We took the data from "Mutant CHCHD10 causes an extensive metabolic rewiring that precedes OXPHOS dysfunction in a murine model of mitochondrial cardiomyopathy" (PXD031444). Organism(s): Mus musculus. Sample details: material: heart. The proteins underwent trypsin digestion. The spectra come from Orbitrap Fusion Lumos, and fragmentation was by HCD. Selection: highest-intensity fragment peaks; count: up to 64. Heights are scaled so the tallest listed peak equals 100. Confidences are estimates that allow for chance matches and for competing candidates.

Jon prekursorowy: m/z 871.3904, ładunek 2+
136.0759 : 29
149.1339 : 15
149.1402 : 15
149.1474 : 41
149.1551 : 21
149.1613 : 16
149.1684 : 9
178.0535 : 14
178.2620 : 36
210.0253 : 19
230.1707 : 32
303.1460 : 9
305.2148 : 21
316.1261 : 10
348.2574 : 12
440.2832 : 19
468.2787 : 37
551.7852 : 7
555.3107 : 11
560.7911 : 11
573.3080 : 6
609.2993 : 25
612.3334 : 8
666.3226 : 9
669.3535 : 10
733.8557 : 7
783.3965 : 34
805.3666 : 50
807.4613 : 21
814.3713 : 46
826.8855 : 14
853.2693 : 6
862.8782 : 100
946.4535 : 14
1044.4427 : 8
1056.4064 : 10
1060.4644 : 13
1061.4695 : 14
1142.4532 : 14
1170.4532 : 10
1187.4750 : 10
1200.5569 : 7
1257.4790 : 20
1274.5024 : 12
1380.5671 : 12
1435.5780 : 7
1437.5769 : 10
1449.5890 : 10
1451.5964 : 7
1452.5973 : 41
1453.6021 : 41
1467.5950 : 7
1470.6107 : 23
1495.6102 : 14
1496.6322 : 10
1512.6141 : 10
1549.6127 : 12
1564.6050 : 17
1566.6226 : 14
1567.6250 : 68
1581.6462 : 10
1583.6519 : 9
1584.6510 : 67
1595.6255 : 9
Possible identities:
1. (+304.21)-YSGGNYRDNYDN, probability 99%
Modifications: a TMTpro tag on the N-terminus
Mass error: -0.1 ppm
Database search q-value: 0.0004
Protein: RNA-binding protein 3 (Rbm3, O89086)
Residues: 142-153
Ion assignments: 862.8782 (precursor-17(2+)) | 805.3666 (b11(2+)) | 468.2787 (b1) | 783.3965 (b5) | 136.0759 (Y immonium) | 609.2993 (b8(2+)) | 305.2148 (whole tag) | 1257.4790 (y11-17) | 440.2832 (a1) | 946.4535 (b6) | 1274.5024 (y11) | 555.3107 (b2) | 1170.4532 (y10-17) | 669.3535 (b4) | 316.1261 (internal SGGN) | 1056.4064 (y8-17) | 1187.4750 (y10) | 666.3226 (b9(2+)) | 612.3334 (b3) | 1200.5569 (b8-17) | 551.7852 (b7(2+))